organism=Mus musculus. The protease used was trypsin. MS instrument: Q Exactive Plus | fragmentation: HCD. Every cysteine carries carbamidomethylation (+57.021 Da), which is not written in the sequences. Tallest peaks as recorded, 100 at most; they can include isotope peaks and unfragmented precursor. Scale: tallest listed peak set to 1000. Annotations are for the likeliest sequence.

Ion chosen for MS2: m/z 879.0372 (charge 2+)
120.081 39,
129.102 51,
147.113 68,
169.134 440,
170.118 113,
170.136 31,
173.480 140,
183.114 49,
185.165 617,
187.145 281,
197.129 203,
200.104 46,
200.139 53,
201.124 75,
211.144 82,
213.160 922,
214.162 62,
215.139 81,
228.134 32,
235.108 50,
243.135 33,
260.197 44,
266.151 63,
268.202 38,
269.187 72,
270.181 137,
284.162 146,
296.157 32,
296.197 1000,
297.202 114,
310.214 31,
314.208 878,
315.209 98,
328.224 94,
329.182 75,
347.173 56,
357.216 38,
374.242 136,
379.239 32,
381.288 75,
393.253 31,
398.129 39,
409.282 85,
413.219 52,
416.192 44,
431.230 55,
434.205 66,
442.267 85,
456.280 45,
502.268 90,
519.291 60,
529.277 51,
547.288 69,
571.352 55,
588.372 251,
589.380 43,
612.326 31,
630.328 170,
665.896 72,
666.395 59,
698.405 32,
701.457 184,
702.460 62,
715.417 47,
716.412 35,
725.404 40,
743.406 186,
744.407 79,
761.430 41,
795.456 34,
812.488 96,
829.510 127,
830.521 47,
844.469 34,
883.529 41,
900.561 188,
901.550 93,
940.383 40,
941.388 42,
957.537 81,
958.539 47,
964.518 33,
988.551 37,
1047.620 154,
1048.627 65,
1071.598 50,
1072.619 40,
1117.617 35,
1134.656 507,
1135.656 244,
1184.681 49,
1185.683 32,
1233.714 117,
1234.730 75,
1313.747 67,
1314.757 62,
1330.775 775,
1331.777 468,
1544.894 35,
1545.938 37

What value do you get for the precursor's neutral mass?
Neutral mass = 2 × (m/z − 1.00728) = 1756.060 Da.

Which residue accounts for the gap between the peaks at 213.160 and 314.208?
It works out to 101.048, which fits threonine (T) (residue mass 101.048).

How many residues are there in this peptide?
15 residues.

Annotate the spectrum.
{"147.113": "y1 +K", "260.197": "y2 +L", "374.242": "y3 +N", "588.372": "y4 +K[hydroxyisobutyryl]", "701.457": "y5 +L", "829.510": "y6 +Q", "900.561": "y7 +A", "1047.620": "y8 +F", "1134.656": "y9 +S", "1233.714": "y10 +V", "1330.775": "y11 +P", "665.896": "y11++", "1544.894": "y13 +TL", "213.160": "b2 +LV", "314.208": "b3 +T", "129.102": "y1-H2O", "357.216": "y3-NH3", "571.352": "y4-NH3", "812.488": "y6-NH3", "883.529": "y7-NH3", "442.267": "y7-NH3++", "1117.617": "y9-NH3", "1313.747": "y11-NH3", "296.197": "b3-H2O", "409.282": "b4-H2O", "185.165": "a2", "169.134": "internal-PV-CO", "183.114": "internal-VT-H2O", "187.145": "internal-TL-CO", "197.129": "internal-PV", "200.104": "internal-AQ", "200.139": "internal-NL-CO", "201.124": "internal-VT", "211.144": "internal-LP", "215.139": "internal-TL", "228.134": "internal-NL", "235.108": "internal-SF", "266.151": "internal-PVS-H2O", "284.162": "internal-PVS", "310.214": "internal-LPV", "328.224": "internal-LK[hydroxyisobutyryl]", "329.182": "internal-K[hydroxyisobutyryl]N", "347.173": "internal-FAQ", "431.230": "internal-PVSF", "434.205": "internal-SFAQ", "456.280": "internal-QLK[hydroxyisobutyryl]", "502.268": "internal-PVSFA", "630.328": "internal-PVSFAQ", "120.081": "immonium F", "170.136": "internal-PV-CO M+1", "214.162": "b2 M+1", "297.202": "b3-H2O M+1", "315.209": "b3 M+1", "589.380": "y4 M+1", "666.395": "y11++ M+1", "702.460": "y5 M+1", "1048.627": "y8 M+1", "1135.656": "y9 M+1", "1314.757": "y11-NH3 M+1", "1331.777": "y11 M+1"}

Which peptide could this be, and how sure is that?
LVTLPVSFAQLK[hydroxyisobutyryl]NLK
Estimated probability: 90%
Close rivals: none close

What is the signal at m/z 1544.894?
m/z 1544.894 is due to y13, that is, the last 13 residues (TLPVSFAQLKNLK), charge 1+.

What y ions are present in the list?
y1, y2, y3, y4, y5, y6, y7, y8, y9, y10, y11 and y13.

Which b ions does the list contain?
b2 and b3.